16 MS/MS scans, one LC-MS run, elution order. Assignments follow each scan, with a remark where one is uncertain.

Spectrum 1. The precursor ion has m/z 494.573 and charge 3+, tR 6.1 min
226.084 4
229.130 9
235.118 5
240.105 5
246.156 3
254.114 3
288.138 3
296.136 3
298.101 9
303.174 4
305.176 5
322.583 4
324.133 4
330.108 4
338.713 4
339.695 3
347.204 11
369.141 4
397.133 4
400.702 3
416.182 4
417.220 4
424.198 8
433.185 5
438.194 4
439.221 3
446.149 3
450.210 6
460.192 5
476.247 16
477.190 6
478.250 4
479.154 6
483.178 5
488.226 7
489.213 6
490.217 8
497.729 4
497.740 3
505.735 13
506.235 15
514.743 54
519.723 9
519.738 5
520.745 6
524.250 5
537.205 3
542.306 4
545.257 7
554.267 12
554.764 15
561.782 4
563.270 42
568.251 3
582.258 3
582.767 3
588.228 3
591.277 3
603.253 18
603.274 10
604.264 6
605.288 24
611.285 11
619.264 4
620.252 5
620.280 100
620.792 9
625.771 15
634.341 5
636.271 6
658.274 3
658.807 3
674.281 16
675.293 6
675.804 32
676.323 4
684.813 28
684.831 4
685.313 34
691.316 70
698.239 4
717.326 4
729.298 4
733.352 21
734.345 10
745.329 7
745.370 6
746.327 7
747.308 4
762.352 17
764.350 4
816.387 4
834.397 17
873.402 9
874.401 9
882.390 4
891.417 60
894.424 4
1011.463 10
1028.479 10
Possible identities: unassigned

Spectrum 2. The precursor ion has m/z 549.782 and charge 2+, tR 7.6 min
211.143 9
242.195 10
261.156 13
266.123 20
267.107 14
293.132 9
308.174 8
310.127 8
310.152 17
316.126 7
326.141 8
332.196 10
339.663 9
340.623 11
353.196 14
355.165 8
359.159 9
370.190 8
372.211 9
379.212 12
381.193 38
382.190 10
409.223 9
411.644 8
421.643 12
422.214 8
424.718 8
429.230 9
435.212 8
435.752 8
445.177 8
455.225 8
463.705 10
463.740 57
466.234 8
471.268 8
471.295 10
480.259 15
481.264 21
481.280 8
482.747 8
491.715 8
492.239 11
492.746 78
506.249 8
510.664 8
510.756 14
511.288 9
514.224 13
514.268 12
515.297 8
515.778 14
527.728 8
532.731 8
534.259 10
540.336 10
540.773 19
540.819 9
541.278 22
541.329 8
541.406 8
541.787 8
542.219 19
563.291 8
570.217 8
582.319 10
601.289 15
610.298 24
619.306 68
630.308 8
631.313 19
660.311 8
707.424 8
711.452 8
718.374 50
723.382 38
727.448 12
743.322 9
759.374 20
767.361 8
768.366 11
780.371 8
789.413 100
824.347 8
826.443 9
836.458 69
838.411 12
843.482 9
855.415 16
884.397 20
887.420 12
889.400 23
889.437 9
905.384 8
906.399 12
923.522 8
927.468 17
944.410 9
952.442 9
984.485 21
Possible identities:
- ATHAVTGEANK | 99%
PTMs: none
Fragment annotation:
  261.156 y2
  308.174 internal-HAV
  310.152 b3
  332.196 y3
  353.196 a4
  359.159 internal-TGEA
  381.193 b4
  409.223 internal-THAV
  455.225 y9-NH3++
  463.740 y9++
  480.259 b5
  514.268 y10++
  540.773 prec-H2O++
  541.278 prec-H2O++ M+1
  563.291 b6-H2O
  601.289 y6-H2O
  619.306 y6
  718.374 y7
  767.361 b8
  789.413 y8
  838.411 b9
  952.442 b10

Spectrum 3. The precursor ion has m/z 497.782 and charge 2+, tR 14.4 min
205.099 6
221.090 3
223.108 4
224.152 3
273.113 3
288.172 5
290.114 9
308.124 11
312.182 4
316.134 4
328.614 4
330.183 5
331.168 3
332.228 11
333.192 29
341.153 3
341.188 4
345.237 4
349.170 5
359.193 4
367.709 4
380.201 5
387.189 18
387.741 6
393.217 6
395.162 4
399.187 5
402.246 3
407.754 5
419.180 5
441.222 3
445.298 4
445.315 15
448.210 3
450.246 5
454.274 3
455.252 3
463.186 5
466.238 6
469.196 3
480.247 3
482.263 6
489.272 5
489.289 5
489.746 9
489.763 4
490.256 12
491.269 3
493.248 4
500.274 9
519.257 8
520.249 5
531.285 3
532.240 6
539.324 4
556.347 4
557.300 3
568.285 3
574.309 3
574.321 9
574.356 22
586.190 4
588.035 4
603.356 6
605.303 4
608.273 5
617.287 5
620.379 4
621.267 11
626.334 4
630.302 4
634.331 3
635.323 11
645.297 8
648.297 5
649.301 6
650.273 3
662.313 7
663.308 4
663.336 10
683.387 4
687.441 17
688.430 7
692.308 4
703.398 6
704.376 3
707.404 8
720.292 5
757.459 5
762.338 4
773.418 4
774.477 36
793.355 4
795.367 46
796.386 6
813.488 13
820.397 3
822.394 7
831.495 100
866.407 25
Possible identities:
- YGSIE(me)VGKK | 15%
- YGSIEVGK(me)K | 15%
Fragment annotation (best match):
  221.090 b2
  290.114 b3-H2O
  308.124 b3
  332.228 y3
  387.741 y7++
  489.272 prec-NH3++
  556.347 y5-H2O
  574.356 y5
  663.336 b6
  687.441 y6
  774.477 y7
  813.488 y8-H2O
  831.495 y8

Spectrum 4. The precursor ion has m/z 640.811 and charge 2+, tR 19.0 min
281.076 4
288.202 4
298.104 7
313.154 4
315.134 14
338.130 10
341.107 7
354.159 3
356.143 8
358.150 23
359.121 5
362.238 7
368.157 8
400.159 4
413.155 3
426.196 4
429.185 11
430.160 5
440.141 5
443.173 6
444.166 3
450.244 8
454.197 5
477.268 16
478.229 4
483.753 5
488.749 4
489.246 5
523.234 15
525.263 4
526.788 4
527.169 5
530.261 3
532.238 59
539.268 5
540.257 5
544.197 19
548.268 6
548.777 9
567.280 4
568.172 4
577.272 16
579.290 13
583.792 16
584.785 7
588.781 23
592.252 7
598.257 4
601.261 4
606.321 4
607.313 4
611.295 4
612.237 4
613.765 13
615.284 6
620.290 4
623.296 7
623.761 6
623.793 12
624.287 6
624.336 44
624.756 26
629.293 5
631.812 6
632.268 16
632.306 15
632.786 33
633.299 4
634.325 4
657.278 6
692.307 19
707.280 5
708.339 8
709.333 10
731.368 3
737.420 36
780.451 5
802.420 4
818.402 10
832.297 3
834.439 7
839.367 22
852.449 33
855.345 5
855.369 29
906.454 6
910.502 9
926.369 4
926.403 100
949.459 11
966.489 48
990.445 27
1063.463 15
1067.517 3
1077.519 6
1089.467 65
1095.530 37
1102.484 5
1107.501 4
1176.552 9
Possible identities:
- NAENDIFDSKK | 75%
Fragment annotation:
  298.104 b3-NH3
  315.134 b3
  341.107 internal-END-H2O
  359.121 internal-END
  362.238 y3
  430.160 internal-AEND
  477.268 y4
  478.229 internal-FDSK
  483.753 y8++
  527.169 b5-NH3
  539.268 y9-H2O++
  544.197 b5
  548.268 y9++
  583.792 y10++
  606.321 y5-H2O
  607.313 y5-NH3
  624.336 y5
  629.293 a6
  631.812 prec-H2O++
  632.306 prec-NH3++
  657.278 b6
  737.420 y6
  834.439 y7-H2O
  852.449 y7
  949.459 y8-NH3
  966.489 y8
  1077.519 y9-H2O
  1095.530 y9

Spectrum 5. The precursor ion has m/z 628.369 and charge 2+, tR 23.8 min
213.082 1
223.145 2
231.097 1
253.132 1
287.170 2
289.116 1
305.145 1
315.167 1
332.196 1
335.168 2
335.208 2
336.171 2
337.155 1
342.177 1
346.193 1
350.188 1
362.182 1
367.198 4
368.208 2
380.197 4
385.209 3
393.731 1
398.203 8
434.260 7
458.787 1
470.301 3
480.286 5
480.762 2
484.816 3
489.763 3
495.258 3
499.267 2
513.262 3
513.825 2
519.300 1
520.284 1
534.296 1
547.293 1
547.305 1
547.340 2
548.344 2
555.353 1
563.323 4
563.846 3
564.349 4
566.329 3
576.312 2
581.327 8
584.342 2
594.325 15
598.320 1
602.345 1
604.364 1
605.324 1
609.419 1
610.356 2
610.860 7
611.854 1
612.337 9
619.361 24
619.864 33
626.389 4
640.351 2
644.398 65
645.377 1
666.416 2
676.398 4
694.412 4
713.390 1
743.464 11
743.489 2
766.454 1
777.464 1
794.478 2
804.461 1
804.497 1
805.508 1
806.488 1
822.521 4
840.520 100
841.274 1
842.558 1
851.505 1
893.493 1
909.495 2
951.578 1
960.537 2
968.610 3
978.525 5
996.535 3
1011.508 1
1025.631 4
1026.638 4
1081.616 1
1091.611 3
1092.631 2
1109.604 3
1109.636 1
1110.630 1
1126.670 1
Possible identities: no reliable match

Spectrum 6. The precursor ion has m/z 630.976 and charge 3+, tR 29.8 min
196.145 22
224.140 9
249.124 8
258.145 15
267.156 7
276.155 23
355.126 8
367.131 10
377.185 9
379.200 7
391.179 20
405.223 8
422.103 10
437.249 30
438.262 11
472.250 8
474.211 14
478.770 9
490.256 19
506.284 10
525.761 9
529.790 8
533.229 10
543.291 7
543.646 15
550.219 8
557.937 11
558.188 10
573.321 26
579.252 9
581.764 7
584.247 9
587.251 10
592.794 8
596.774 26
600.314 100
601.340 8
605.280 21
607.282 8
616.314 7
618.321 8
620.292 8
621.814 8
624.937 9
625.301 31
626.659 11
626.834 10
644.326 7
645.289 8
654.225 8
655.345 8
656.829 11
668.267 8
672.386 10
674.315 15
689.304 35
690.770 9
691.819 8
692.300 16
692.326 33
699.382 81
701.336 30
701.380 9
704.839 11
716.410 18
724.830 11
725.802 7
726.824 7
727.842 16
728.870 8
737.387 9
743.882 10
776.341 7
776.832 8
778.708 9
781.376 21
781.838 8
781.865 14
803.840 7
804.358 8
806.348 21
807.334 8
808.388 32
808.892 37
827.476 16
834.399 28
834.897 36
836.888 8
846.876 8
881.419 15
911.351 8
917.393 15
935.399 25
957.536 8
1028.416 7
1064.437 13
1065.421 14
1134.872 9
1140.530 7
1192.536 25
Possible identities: unidentified

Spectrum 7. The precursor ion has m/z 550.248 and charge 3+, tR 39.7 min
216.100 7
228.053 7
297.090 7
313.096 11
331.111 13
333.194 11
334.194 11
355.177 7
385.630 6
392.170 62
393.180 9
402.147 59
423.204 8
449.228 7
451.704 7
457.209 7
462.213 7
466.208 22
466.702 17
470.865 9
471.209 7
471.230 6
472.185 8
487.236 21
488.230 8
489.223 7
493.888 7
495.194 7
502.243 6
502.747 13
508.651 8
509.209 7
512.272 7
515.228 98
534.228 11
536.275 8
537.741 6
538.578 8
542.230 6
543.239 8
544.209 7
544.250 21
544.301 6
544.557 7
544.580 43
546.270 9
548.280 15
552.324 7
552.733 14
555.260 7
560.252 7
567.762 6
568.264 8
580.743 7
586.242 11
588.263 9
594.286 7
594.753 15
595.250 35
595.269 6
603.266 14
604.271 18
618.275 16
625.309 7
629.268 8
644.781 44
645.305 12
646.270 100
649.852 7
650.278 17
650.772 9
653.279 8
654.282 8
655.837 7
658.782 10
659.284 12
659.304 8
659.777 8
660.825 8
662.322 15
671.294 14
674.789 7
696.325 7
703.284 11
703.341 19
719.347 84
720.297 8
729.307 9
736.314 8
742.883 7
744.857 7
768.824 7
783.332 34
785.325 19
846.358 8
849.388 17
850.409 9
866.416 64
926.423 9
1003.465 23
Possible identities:
- C(cam)T(-h2o)SAIMHFGNSQWK | 85%
PTMs: carbamidomethylation on C1 and dehydration on T2
Fragment annotation:
  216.100 internal-SQ
  313.096 b3-H2O
  331.111 b3
  333.194 y2
  392.170 b7++
  402.147 b4
  487.236 a5
  502.243 y8++
  515.228 b5
  542.230 b10-H2O++
  544.250 prec-H2O+++
  544.580 prec-NH3+++
  548.280 y4
  567.762 y9++
  568.264 y9++ M+1
  586.242 b11-NH3++
  594.753 b11++
  618.275 a6
  645.305 y5-NH3
  646.270 b6
  650.278 b12-NH3++
  658.782 b12++
  659.284 b12++ M+1
  662.322 y5
  703.341 y12++
  719.347 y6
  744.857 y13++
  783.332 b7
  849.388 y7-NH3
  866.416 y7
  1003.465 y8

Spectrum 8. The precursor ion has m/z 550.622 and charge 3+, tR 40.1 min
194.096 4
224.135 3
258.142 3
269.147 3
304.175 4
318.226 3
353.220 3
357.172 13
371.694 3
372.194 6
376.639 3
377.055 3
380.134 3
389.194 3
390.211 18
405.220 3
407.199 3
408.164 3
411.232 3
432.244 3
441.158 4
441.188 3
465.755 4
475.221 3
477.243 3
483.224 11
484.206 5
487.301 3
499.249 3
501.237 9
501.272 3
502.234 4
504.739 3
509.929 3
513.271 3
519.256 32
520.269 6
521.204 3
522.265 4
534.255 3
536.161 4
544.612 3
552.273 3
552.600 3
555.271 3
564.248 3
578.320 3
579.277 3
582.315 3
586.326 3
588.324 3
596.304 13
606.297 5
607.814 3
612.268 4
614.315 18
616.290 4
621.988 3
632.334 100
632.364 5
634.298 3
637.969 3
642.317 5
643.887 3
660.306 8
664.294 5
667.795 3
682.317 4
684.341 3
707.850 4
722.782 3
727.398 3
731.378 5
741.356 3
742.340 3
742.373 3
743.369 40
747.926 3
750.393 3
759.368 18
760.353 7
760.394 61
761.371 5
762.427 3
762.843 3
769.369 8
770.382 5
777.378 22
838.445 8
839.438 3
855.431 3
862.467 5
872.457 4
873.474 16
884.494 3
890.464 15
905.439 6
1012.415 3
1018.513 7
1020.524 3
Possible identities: no peptide assigned

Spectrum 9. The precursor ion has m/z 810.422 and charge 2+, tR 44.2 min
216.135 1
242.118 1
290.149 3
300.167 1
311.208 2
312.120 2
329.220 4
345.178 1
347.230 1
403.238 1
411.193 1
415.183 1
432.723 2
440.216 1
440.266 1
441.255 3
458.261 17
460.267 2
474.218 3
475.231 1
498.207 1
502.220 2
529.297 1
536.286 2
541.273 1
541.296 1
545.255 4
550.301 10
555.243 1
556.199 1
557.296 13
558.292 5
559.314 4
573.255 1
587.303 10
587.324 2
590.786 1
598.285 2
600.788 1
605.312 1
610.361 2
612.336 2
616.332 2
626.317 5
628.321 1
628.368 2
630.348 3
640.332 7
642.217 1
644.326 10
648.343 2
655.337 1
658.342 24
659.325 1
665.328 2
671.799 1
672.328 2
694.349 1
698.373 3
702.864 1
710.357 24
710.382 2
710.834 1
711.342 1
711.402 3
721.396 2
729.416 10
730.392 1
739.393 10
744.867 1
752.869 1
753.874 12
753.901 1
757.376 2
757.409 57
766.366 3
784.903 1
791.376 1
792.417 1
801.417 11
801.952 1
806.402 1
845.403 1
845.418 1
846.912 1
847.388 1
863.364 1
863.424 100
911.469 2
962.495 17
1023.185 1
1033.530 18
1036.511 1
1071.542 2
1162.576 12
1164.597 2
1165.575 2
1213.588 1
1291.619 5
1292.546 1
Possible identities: none found

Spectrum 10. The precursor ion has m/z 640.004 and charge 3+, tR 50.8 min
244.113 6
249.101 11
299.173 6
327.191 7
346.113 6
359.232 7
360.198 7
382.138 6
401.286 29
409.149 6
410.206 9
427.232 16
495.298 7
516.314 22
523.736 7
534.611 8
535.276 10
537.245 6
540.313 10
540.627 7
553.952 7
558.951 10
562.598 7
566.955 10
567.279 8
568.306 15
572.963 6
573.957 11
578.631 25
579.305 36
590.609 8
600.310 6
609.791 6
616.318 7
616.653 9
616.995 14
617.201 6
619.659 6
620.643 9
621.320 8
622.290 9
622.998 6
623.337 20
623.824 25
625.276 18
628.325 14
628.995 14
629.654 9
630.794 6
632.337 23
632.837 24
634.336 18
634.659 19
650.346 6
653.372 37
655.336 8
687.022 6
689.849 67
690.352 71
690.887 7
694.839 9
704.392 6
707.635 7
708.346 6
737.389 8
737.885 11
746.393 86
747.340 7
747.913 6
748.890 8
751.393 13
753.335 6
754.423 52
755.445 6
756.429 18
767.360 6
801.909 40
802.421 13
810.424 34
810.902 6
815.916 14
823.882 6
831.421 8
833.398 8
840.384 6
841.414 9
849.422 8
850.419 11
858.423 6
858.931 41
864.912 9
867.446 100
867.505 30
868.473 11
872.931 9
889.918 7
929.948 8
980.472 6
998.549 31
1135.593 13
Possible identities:
- ALNQIDQHMITHD(me)VLR | 60%
- ALNQIDQHMITHDVLR(me) | 25%
Fragment annotation (best match):
  299.173 b3
  327.191 y5++
  410.206 b4-NH3
  427.232 b4
  516.314 y4
  540.313 b5
  568.306 y9++
  578.631 y14+++
  623.337 y10-H2O++
  623.824 y10-NH3++
  632.337 y10++
  632.837 y10++ M+1
  634.336 prec-NH3+++
  653.372 y5
  655.336 b6
  689.849 y11++
  690.352 y11++ M+1
  737.389 y6-NH3
  737.885 y12-NH3++
  746.393 y12++
  754.423 y6
  801.909 y13-NH3++
  810.424 y13++
  815.916 b14++
  858.931 y14-NH3++
  867.446 y14++
  867.505 y7
  998.549 y8
  1135.593 y9

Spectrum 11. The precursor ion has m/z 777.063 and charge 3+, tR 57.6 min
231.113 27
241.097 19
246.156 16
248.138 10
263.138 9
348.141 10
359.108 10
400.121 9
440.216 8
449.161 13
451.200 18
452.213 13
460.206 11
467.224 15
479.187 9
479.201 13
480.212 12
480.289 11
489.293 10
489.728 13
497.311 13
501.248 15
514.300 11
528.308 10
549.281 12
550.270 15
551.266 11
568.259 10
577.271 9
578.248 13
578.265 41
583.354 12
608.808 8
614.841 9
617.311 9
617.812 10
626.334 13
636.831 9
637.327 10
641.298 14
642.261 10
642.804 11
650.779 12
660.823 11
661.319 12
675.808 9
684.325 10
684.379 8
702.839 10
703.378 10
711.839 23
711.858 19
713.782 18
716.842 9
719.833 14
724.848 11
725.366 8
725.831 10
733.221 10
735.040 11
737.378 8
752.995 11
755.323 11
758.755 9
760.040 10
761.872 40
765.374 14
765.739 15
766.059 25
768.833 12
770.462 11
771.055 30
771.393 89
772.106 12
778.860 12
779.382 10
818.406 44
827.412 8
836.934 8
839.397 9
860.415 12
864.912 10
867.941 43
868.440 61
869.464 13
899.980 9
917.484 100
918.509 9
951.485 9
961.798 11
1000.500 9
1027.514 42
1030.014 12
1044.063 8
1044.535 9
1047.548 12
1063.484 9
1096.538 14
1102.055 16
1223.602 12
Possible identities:
- QFGYVVLTTSHGILD(cam)HEEAR | 35%
Fragment annotation:
  246.156 y2
  248.138 a2
  479.187 b4-NH3
  577.271 b5-H2O
  578.265 b5-NH3
  608.808 b11-NH3++
  617.311 b11++
  617.812 b11++ M+1
  636.831 b12-H2O++
  637.327 b12-H2O++ M+1
  641.298 y5
  660.823 y11++
  661.319 y11++ M+1
  702.839 y12-NH3++
  761.872 y13++
  771.055 prec-H2O+++
  771.393 prec-NH3+++
  818.406 y14++
  867.941 y15++
  868.440 y15++ M+1
  917.484 y16++
  1027.514 y18++
  1096.538 y9

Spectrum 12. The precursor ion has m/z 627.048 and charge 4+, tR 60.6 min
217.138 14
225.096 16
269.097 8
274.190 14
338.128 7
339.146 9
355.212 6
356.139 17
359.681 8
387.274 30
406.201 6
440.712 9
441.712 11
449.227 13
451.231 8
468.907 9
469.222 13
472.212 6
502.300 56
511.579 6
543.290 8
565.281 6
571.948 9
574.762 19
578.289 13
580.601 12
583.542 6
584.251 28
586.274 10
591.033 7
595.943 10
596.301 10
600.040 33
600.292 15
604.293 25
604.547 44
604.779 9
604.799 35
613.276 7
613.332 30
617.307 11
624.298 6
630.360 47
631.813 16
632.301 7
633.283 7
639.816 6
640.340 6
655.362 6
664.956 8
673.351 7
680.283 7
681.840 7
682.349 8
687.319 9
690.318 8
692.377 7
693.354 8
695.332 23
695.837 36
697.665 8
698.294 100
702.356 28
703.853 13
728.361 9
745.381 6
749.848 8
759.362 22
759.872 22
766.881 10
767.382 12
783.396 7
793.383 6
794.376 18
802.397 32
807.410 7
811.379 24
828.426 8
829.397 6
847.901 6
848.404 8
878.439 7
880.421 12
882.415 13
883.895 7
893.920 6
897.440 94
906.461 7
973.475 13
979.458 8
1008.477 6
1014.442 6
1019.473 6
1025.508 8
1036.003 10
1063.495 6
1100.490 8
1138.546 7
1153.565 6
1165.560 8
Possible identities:
- AH(ox)MIDNIAEHLQQC(cam)T(-h2o)DQDIVR | 70%
- AHM(ox)IDNIAEHLQQC(cam)T(-h2o)DQDIVR | 20%
Fragment annotation (best match):
  225.096 b2
  274.190 y2
  338.128 b3-H2O
  356.139 b3
  387.274 y3
  406.201 y7-NH3++
  441.712 b8++
  451.231 internal-IAEH
  469.222 b4
  502.300 y4
  574.762 b10++
  584.251 b5
  613.332 y5-NH3
  630.360 y5
  680.283 b6-H2O
  695.332 b12++
  695.837 b12++ M+1
  698.294 b6
  728.361 y6-NH3
  745.381 y6
  759.362 b13++
  811.379 b7
  828.426 y7
  847.901 y14++
  848.404 y14++ M+1
  882.415 b8

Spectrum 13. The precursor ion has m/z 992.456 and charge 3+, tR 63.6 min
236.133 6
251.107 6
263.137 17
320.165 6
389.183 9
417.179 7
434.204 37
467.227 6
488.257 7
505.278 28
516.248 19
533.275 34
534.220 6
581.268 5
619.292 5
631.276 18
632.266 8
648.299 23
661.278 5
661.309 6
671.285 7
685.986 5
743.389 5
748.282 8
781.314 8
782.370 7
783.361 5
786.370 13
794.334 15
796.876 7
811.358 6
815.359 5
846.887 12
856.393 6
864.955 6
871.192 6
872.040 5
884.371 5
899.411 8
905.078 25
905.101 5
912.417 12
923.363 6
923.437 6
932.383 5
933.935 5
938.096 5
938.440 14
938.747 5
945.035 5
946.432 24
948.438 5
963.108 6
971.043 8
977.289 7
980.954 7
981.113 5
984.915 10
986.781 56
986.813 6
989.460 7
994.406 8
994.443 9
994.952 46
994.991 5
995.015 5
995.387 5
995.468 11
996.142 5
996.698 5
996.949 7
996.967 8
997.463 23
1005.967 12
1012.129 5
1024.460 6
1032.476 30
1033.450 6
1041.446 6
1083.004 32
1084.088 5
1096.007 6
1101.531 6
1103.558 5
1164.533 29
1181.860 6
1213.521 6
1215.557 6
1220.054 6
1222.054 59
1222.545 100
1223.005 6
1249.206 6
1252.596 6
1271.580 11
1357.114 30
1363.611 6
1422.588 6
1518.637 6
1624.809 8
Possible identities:
- YVGNVDYTATAQELENHFHGC(cam)GSIHR | 99%
PTMs: carbamidomethylation on C21
Fragment annotation:
  263.137 b2
  320.165 b3
  417.179 b4-NH3
  434.204 b4
  505.278 a5
  516.248 b5-NH3
  533.275 b5
  631.276 b6-NH3
  648.299 b6
  661.309 y11++
  782.370 y13++
  786.370 y7
  794.334 b7-NH3
  811.358 b7
  846.887 y14++
  905.078 y24+++
  912.417 b8
  923.437 y8
  938.096 y25+++
  946.432 y16++
  986.781 prec-NH3+++
  996.967 y17++
  1032.476 y18++
  1083.004 y19++
  1164.533 y20++
  1213.521 y21-NH3++
  1222.054 y21++
  1271.580 y22++
  1357.114 y24++

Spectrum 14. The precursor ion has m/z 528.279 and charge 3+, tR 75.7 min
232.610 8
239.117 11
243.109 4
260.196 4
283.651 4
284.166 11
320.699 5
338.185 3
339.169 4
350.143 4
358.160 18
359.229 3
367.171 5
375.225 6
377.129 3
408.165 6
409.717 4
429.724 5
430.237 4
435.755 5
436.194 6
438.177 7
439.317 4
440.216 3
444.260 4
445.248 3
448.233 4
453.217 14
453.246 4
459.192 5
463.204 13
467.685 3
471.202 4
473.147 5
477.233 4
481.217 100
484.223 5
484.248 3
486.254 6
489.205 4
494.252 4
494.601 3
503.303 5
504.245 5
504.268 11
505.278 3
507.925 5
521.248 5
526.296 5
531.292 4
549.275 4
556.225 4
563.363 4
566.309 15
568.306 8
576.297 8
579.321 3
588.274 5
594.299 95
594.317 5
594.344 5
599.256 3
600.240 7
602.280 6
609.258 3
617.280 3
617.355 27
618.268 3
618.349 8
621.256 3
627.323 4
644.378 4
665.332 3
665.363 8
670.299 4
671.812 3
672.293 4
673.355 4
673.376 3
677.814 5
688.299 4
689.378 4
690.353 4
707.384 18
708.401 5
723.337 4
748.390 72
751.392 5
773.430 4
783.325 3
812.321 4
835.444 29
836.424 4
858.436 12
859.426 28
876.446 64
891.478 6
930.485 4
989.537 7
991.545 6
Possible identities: not identified

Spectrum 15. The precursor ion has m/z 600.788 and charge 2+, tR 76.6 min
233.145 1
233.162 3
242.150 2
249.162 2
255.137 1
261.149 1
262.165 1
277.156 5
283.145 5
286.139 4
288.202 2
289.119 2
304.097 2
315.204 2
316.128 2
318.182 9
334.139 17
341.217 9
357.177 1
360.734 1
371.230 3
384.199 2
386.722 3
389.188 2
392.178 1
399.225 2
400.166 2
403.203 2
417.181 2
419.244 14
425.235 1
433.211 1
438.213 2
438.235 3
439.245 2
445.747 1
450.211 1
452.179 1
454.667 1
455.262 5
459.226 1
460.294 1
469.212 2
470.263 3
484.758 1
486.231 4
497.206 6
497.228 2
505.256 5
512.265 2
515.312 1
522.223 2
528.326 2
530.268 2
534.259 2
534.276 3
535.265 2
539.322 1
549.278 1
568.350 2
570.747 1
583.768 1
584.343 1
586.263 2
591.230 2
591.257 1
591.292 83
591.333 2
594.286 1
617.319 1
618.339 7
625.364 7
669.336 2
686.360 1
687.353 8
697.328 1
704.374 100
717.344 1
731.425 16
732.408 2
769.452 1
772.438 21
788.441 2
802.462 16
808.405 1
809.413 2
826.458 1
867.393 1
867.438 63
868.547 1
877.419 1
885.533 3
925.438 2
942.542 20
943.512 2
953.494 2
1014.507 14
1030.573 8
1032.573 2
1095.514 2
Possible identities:
- DAFYIGDMLR | 99%
PTMs: none
Fragment annotation:
  249.162 internal-YI-CO
  277.156 internal-YI
  286.139 internal-IGD
  288.202 y2
  304.097 internal-GDM
  316.128 b3-H2O
  334.139 b3
  417.181 internal-IGDM
  419.244 y3
  497.206 b4
  534.276 y4
  591.292 y5
  686.360 y6-H2O
  687.353 y6-NH3
  704.374 y6
  867.438 y7
  1014.507 y8

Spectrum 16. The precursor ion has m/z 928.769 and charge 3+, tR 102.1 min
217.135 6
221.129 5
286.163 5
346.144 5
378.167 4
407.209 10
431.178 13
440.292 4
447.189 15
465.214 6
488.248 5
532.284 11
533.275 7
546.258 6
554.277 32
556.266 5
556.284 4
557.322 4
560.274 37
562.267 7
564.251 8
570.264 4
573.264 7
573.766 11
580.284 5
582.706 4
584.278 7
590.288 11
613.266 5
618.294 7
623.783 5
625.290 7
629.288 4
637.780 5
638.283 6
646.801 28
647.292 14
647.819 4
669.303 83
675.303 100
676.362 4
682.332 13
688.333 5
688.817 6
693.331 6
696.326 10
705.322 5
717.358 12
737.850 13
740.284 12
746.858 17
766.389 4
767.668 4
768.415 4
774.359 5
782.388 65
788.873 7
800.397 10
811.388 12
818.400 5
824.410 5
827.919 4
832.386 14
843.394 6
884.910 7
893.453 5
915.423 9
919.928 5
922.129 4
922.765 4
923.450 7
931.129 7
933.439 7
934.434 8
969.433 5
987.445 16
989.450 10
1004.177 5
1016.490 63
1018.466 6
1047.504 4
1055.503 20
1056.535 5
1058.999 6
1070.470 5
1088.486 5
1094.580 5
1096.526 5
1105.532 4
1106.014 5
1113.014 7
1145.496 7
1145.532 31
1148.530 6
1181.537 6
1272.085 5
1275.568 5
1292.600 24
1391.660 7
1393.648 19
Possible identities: no reliable match

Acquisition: Biological source: Adineta vaga. Peptides were produced with trypsin as the protease. Acquisition was done on timsTOF Pro.